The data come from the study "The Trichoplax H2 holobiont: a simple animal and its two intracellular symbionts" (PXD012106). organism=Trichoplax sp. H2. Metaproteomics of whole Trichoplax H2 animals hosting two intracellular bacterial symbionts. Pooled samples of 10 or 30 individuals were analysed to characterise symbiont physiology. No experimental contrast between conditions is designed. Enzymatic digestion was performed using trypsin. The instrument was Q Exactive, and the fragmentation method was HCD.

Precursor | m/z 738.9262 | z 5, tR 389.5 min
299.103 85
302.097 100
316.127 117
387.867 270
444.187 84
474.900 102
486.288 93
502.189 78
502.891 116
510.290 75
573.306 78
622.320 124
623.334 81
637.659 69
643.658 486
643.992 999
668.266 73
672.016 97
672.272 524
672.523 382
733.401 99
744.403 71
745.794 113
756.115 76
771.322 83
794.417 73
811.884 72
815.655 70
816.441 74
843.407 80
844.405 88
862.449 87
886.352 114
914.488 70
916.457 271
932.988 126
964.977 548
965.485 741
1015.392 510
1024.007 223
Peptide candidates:
1. KPEDWDDEMDGEWEPPM(ox)IDNPEFKGEWKPK, 0.90
Molecular formula: C165H232N38O55S2
Calculated monoisotopic mass: 3689.5967 Da
Mass error: -0.6 ppm
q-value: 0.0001
Protein match: Calreticulin (TRIADDRAFT_63359, B3S3X6)
Neutral mass: 3689.595 Da
Residues the ladder does not order: K1-D6, M9-E14, P16-M17, I18-N20, P21-E22, F23-K24, G25-K30
Assignments: 744.403 [y6], 510.290 [y8²⁺], 623.334 [y10²⁺], 794.417 [y13²⁺], 916.457 [y15²⁺], 964.977 [y16²⁺], 643.658 [y16³⁺], 771.322 [b6], 886.352 [b7], 1015.392 [b8], 932.988 [y16-CH4SO²⁺], 302.097 [int(DGE)], 502.189 [int(GEWE)], 643.992 [y16³⁺ isotope], 965.485 [y16²⁺ isotope]